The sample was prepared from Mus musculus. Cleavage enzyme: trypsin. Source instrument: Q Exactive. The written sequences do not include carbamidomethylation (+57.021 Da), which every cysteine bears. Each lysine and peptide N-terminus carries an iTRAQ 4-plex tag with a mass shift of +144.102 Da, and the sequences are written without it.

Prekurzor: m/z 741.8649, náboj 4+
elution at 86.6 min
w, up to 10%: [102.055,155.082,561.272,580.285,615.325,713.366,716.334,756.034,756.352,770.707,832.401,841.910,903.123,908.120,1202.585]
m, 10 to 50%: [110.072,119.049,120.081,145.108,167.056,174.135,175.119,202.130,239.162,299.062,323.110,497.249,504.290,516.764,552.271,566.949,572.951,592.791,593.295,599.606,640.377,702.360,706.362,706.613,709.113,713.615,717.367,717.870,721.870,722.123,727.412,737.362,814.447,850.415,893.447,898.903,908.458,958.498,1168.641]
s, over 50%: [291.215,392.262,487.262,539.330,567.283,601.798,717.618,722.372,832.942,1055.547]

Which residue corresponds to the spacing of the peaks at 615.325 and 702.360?
Gap: 87.035 | Match: serine (S) | Residue mass: 87.032

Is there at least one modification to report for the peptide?
Yes, this peptide has phosphorylation on S11.

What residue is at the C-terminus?
Lysine [K].

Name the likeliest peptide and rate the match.
GLGDQSSSRTS(ph)PGRADLPGSSSTFTK
How sure: probable
Alternatives: -

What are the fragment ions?
| m/z | ion |
|---|---|
| 120.081 | imm. F |
| 145.108 | cleaved tag |
| 155.082 | internal PG |
| 174.135 | a(1) |
| 202.130 | b(1) |
| 291.215 | y(1) |
| 392.262 | y(2) |
| 487.262 | b(4) |
| 497.249 | internal PGRAD |
| 516.764 | b(9)^2 |
| 539.330 | y(3) |
| 561.272 | b(15)^3 |
| 567.283 | b(10)^2 |
| 599.606 | b(16)^3 |
| 601.798 | b(11)-H3PO4^2 |
| 615.325 | b(5) |
| 640.377 | y(4) |
| 702.360 | b(6) |
| 717.367 | precursor-H3PO4^4 |
| 717.618 | precursor-H3PO4^4 13C |
| 717.870 | precursor-H3PO4^4 13C2 |
| 727.412 | y(5) |
| 737.362 | precursor-H2O^4 |
| 814.447 | y(6) |
| 832.401 | b(15)-H2O^2 |
| 832.942 | y(15)^2 |
| 898.903 | b(16)^2 |
| 958.498 | y(8) |
| 1055.547 | y(9) |
| 1168.641 | y(10) |
| 1202.585 | b(11)-H3PO4 |

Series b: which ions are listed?
b1, b4, b5, b6, b9, b10, b15 and b16.

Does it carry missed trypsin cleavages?
Yes: after R9 and R14 (2 in all).

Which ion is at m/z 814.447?
The annotation at m/z 814.447 is y(6), which stands for the last 6 residues (SSTFTK), charge 1+.

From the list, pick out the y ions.
y1, y2, y3, y4, y5, y6, y8, y9, y10 and y15.